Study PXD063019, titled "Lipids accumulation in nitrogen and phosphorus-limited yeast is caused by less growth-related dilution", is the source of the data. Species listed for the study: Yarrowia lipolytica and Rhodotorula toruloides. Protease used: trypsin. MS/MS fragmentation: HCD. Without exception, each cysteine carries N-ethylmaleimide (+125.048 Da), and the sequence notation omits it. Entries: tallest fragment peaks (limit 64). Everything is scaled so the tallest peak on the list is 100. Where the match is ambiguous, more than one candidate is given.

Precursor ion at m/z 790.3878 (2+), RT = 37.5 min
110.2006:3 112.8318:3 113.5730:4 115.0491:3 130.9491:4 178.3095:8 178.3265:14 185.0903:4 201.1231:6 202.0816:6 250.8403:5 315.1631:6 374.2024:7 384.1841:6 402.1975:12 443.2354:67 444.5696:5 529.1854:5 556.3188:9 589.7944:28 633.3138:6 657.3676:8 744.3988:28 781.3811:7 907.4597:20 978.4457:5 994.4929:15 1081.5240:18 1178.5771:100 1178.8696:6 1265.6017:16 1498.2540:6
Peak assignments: y4 (443.2354), y5 +L (556.3188), y6 +T (657.3676), y7 +S (744.3988), y8 +Y (907.4597), y9 +S (994.4929), y10 +S (1081.5240), y11 +P (1178.5771), y11++ (589.7944), y12 +S (1265.6017), y12++ (633.3138), b2 +LS (201.1231), b3 +N (315.1631), b4 +S (402.1975), b4-H2O (384.1841), a4 (374.2024), prec-H2O++ (781.3811), int. SP (185.0903), int. SN (202.0816)
Shortlist:
1. LSNSPSSYSTLPNGR: very high, 99%
Elemental formula: C66H106N20O25 | Matched intensity: 84% | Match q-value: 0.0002